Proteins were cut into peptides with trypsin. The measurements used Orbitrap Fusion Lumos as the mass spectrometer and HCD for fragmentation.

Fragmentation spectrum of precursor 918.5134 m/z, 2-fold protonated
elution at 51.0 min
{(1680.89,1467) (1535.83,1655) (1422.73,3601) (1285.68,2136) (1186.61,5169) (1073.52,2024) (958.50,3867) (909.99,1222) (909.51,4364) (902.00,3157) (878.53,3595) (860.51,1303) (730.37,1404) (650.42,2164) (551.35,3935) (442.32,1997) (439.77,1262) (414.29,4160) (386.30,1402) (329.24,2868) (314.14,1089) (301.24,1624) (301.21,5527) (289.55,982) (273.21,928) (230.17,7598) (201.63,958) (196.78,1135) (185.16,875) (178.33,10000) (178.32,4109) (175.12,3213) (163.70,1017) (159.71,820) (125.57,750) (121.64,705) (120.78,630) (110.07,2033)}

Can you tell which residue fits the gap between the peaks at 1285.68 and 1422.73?
Here the gap is 137.05, a match for histidine (H) with its residue mass of 137.06.

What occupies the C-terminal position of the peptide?
R, that is, arginine.

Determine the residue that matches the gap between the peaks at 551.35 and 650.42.
The difference is 99.07, which corresponds to valine (V), residue mass 99.07.

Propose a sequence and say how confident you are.
[TMT6plex]-AIHVLDVEQGQLER
Confidence: near certain, 99%

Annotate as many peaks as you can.
m/z 110.07: immonium H
m/z 175.12: y1
m/z 230.17: cleaved tag
m/z 273.21: a1
m/z 301.21: b1
m/z 386.30: a2
m/z 414.29: b2
m/z 551.35: b3
m/z 650.42: b4
m/z 730.37: y6
m/z 860.51: b6-H2O
m/z 878.53: b6
m/z 909.51: p-H2O++
m/z 909.99: p-NH3++
m/z 958.50: y8
m/z 1073.52: y9
m/z 1186.61: y10
m/z 1285.68: y11
m/z 1422.73: y12
m/z 1535.83: y13